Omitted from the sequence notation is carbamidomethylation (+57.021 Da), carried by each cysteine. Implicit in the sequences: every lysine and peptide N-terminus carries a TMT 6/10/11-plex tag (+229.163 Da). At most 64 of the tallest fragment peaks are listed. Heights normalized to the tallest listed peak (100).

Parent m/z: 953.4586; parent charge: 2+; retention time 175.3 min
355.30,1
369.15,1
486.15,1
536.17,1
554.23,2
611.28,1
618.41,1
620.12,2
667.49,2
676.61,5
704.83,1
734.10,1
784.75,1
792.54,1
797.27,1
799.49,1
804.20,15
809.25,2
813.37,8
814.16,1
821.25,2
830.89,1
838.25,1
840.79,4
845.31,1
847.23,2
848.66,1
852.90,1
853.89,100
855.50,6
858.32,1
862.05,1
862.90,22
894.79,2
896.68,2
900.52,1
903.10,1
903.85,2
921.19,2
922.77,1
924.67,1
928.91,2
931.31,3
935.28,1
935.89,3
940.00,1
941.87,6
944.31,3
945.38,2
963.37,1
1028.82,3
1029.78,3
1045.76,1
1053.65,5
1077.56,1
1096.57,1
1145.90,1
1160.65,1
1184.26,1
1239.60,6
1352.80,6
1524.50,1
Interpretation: LGNFCMTWLGDTVY
Estimated confidence: good, 85%
Elemental formula: C84[13C]4H129N18[15N]O24S2 | Calculated mass: 1904.9004 Da | Matched intensity: 51% | Organism: Paratrimastix pyriformis | Observed mass: 1904.903 Da | Specificity: one end was not made by the enzyme
Annotated peaks:
  804.20 b5-NH3
  853.89 y7
  1053.65 b7
  1239.60 b8
  1352.80 b9

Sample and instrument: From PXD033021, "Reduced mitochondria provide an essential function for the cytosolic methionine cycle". organism=Paratrimastix pyriformis. Sample conditions: material: cells; tmt channels: differential centrifugation subcellular fractions (LOPIT). The peptides come from proteins digested with trypsin. Spectra were recorded on Orbitrap Fusion using CID fragmentation. Fragment tolerance: 0.5 m/z.